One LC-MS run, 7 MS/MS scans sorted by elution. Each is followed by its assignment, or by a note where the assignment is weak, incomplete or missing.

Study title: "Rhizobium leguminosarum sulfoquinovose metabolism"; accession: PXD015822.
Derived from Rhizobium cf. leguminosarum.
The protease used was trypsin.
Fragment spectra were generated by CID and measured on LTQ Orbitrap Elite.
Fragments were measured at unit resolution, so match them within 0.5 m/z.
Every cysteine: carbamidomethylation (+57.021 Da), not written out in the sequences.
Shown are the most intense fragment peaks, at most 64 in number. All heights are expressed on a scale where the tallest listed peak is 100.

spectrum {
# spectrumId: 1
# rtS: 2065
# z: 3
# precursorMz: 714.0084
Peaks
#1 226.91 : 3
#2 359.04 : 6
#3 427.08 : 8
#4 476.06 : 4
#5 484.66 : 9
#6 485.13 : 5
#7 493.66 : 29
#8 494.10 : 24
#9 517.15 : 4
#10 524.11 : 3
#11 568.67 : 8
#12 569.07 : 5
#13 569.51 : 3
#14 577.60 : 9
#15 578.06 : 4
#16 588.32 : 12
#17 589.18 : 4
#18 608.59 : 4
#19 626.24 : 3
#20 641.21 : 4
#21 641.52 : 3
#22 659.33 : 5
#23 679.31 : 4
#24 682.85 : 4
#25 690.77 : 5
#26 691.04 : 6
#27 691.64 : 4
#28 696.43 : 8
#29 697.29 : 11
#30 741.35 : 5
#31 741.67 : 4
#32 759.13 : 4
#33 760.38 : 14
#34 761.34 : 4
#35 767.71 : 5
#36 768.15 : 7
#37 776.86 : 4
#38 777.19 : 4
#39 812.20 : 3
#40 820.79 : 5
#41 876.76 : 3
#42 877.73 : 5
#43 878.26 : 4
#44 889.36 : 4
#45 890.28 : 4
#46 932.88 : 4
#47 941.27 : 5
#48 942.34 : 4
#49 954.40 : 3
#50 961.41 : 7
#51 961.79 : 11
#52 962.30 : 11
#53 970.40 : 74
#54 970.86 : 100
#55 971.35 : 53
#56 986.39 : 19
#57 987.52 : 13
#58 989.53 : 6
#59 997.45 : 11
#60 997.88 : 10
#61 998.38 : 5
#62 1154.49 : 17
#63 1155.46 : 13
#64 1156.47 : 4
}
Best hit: SIGENSVHGSDAPETAAQEIK - 0.99
Monoisotopic mass: 2139.0080 Da | Error: -2.2 ppm | Neutral mass: 2139.003 Da
Annotated peaks:
970.86: y19(2+)
493.66: y9(2+)
986.39: y9
1154.49: b12
760.38: y7
987.52: y9+i
1155.46: b12+i
588.32: y5
997.45: b20(2+)
484.66: b10(2+)
690.77: b14(2+)
741.35: b15(2+)
761.34: y7+i
589.18: y5+i
889.36: y8
626.24: b13(2+)

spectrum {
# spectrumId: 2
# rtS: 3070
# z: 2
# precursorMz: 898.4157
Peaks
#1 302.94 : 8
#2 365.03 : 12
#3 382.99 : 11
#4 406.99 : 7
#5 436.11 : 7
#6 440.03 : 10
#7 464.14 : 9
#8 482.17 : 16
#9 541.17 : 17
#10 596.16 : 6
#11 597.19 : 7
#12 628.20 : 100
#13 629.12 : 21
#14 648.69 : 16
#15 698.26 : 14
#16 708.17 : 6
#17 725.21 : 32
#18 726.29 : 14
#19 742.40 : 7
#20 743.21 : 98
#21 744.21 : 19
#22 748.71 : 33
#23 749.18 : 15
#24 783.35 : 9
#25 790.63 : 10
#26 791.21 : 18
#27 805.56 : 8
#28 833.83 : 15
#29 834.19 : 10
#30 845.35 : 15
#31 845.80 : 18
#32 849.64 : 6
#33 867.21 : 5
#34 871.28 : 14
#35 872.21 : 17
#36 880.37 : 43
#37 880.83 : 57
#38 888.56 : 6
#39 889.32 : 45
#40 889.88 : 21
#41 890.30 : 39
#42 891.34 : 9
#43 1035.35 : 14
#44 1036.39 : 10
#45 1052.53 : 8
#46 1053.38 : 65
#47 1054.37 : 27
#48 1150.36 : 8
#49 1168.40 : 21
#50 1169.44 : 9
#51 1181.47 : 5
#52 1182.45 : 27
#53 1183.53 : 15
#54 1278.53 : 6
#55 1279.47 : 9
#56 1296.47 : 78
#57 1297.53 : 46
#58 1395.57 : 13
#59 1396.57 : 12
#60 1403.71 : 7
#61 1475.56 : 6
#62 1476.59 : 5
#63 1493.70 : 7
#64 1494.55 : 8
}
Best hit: EGLTVNEYFN(deam)STHGAR - 0.70; alternatively EGLTVN(deam)EYFNSTHGAR - 0.10; alternatively something unlisted - 0.20
These differ only in where the modification sits.
Neutral mass: 1794.817 Da
Annotated peaks (best match):
628.20: y6
743.21: y7 or b7
1296.47: y11
1053.38: y9
1297.53: y11+i
889.32: p-H2O(2+)
890.30: y8
748.71: y13(2+)
725.21: b7-H2O
1182.45: y10
1054.37: y9+i
1168.40: b10
629.12: y6+i
541.17: y5
872.21: y8-H2O
482.17: b5-H2O
648.69: y11(2+)
833.83: y15(2+)
1183.53: y10+i
698.26: y12(2+)
1035.35: b9-H2O or y9-H2O
1395.57: y12
1396.57: y12+i
382.99: b4-H2O
440.03: y4
891.34: y8+i
1279.47: y11-NH3
1169.44: b10+i
805.56: y14(2+)
1494.55: b13+i
1150.36: b10-H2O
302.94: y3
1493.70: b13
597.19: b6-NH3
1475.56: b13-H2O
596.16: b6-H2O
1278.53: y11-H2O

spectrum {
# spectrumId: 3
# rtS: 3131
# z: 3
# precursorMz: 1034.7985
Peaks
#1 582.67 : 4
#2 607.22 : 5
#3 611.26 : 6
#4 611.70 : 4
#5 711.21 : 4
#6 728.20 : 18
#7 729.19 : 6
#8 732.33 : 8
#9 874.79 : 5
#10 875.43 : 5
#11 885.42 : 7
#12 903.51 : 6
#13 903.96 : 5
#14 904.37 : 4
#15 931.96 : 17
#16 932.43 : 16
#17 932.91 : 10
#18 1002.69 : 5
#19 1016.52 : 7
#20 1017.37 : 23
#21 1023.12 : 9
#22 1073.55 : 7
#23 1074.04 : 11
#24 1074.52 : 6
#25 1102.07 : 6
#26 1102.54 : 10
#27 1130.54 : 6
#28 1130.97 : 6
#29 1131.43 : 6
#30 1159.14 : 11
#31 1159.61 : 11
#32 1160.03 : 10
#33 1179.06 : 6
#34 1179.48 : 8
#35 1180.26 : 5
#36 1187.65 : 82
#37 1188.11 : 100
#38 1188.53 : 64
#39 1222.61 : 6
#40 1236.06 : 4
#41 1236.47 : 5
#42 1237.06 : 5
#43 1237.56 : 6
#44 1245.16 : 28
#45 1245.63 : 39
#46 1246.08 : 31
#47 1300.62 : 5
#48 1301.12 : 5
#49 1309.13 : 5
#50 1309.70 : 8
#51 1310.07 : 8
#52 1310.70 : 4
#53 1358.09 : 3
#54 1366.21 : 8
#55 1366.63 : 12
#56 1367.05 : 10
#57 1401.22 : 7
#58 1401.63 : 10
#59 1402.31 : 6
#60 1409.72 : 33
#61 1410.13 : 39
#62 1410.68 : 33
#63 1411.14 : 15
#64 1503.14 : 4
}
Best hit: PWSNQN(deam)GGGGPWGGGGGNNQGPWGQGPNRPR picked at isotope +1 - 0.90
Monoisotopic mass: 3100.3785 Da | Neutral mass: 3101.374 Da (M+1 peak)
Annotated peaks:
1187.65: y25(2+)
1410.68: b15
1409.72: y29(2+)
1245.16: y26(2+)
728.20: b6
931.96: y19(2+) or b20-H2O(2+)
1159.14: y24(2+)
1366.21: y28(2+)
732.33: y13(2+)
1073.55: y21(2+)
903.51: y18(2+)
729.19: b6+i
874.79: y17(2+)
1309.13: y27(2+)
711.21: b6-NH3

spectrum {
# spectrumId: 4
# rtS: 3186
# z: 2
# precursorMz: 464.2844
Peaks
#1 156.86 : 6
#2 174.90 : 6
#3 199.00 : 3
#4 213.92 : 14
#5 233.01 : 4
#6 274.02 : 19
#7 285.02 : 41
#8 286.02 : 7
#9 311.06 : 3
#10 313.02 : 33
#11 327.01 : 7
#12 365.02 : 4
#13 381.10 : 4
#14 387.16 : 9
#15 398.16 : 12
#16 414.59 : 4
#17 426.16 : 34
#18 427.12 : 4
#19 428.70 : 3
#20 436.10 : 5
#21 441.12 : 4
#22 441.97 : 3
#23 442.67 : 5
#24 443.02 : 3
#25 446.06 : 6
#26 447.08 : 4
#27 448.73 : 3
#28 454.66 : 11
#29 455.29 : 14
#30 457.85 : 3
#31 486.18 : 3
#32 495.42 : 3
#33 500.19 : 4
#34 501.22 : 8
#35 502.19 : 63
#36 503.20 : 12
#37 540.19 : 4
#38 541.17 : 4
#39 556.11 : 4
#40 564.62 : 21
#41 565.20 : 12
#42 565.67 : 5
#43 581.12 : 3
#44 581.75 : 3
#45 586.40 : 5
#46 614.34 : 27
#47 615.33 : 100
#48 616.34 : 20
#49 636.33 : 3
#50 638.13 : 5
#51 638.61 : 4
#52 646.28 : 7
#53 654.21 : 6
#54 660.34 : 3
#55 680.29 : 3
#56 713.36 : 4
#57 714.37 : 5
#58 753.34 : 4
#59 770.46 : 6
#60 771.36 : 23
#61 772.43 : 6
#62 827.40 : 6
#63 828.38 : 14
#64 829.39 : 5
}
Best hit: VGGVLN(deam)IVR - 0.99
Monoisotopic mass: 926.5549 Da | Error: -0.7 ppm | Neutral mass: 926.554 Da
Annotated peaks:
615.33: y5
502.19: y4
426.16: b5
313.02: b4
771.36: y7
616.34: y5+i
274.02: y2
455.29: p-H2O(2+)
828.38: y8
213.92: b3
398.16: a5
503.20: y4+i
387.16: y3
772.43: y7+i
654.21: b7
714.37: y6
829.39: y8+i
541.17: b6
753.34: b8
427.12: b5+i
636.33: b7-H2O

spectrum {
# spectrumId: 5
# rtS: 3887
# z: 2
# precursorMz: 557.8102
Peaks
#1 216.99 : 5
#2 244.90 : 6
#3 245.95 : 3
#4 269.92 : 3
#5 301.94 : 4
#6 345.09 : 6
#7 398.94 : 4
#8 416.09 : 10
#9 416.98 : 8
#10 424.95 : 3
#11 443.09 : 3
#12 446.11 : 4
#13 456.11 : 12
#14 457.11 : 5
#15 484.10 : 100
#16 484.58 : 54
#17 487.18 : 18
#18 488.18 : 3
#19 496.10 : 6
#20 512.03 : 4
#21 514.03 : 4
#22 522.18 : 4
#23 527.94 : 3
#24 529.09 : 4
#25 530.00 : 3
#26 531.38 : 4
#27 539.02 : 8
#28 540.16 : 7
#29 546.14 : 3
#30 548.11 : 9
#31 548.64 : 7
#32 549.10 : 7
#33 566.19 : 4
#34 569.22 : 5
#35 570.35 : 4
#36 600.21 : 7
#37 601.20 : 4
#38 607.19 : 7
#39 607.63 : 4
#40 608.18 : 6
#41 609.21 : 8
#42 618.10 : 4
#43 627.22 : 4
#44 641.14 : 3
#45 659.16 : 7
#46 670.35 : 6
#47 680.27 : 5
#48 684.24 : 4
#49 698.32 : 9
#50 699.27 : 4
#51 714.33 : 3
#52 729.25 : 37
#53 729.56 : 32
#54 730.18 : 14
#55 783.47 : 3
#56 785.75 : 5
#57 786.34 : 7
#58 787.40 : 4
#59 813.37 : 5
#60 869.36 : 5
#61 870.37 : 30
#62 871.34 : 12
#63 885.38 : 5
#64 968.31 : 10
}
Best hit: FPGDEIPIVK - 0.99
Monoisotopic mass: 1113.6070 Da | Error: -1.0 ppm | Neutral mass: 1113.606 Da
Annotated peaks:
484.10: y9(2+)
870.37: y8
456.11: y4
871.34: y8+i
968.31: b9
698.32: y6
659.16: b6
244.90: b2
813.37: y7
216.99: a2
680.27: y6-H2O
569.22: y5
869.36: b8
457.11: y4+i
301.94: b3
699.27: y6+i
398.94: b4-H2O
527.94: b5-H2O
546.14: b5
641.14: b6-H2O

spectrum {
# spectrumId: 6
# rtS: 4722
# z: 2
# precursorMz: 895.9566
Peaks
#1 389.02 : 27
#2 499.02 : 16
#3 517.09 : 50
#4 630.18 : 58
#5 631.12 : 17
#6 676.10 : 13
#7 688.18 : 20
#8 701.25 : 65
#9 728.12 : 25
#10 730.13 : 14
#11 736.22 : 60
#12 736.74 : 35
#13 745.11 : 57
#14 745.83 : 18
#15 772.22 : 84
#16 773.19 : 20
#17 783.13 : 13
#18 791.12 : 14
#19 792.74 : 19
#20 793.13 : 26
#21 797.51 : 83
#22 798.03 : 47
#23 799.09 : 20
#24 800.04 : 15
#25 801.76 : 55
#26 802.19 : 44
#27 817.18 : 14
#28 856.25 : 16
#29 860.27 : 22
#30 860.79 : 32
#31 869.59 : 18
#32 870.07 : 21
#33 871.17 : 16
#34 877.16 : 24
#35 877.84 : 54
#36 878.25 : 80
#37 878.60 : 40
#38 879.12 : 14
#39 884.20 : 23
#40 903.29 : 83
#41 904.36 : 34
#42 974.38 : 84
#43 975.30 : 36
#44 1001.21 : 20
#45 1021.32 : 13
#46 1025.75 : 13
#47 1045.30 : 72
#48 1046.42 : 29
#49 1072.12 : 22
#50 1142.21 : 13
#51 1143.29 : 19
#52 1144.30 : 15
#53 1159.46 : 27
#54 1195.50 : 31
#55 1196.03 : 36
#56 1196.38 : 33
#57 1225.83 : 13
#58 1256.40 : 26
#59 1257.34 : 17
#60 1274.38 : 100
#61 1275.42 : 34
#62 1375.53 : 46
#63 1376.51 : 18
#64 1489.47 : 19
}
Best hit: TSIN(deam)TNNAAMAALQTLR - 0.50; alternatively TSINTN(deam)NAAMAALQTLR - 0.30; alternatively TSINTNN(deam)AAMAALQTLR - 0.10
These differ only in where the modification sits.
Neutral mass: 1789.899 Da
Annotated peaks (best match):
1274.38: b13
772.22: y7
974.38: y9
903.29: y8
1045.30: y10
701.25: y6
630.18: y5
745.11: y14(2+)
801.76: y15(2+)
517.09: y4
975.30: y9+i
904.36: y8+i
1275.42: b13+i
1046.42: y10+i
1159.46: y11
389.02: y3
1256.40: b13-H2O
728.12: b7-H2O
688.18: y13(2+)
1001.21: b10-H2O
773.19: y7+i
1143.29: b12-H2O
792.74: y15-H2O(2+)
1489.47: y14
631.12: y5+i
499.02: y4-H2O
817.18: b8

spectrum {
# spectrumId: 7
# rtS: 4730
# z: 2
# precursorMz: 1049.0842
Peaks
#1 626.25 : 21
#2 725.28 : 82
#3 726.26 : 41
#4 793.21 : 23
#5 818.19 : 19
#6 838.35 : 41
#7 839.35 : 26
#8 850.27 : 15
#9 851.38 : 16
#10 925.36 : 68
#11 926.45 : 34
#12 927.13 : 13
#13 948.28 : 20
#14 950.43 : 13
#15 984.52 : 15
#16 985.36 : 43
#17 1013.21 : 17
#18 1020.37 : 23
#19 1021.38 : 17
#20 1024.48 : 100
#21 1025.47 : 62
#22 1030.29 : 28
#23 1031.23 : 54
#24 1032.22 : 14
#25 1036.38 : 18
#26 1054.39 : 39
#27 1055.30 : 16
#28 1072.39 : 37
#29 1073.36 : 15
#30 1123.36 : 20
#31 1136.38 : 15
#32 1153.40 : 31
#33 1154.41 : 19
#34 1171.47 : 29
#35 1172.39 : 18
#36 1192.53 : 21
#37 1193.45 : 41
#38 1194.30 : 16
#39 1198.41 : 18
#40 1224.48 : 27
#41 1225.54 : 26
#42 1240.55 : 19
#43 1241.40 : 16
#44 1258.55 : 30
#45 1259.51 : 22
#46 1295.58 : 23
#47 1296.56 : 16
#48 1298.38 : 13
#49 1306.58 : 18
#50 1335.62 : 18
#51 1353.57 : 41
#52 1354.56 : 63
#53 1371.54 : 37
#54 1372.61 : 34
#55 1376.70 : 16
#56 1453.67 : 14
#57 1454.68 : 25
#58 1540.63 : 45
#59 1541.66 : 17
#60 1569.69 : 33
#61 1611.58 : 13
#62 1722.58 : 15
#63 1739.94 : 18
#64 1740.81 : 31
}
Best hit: TAAQTAVSAATVVSLPAAEPLK picked at isotope +1 - 0.90
Monoisotopic mass: 2095.1525 Da | Neutral mass: 2096.154 Da (M+1 peak)
Annotated peaks:
1024.48: y10
725.28: y7
925.36: y9
1354.56: b15-NH3
1025.47: y10+i
1353.57: b15-H2O
726.26: y7+i
838.35: y8
1054.39: b12-H2O
1371.54: b15
1072.39: b12
926.45: y9+i
1372.61: b15+i
1258.55: b14
1171.47: b13
1224.48: y12
1225.54: y12+i
839.35: y8+i
1295.58: y13
1259.51: b14+i
626.25: b7-NH3
1240.55: b14-H2O
1172.39: b13+i
1055.30: b12-H2O+i
1241.40: b14-H2O+i
1296.56: y13+i
1073.36: b12+i
1453.67: y15
927.13: y19(2+)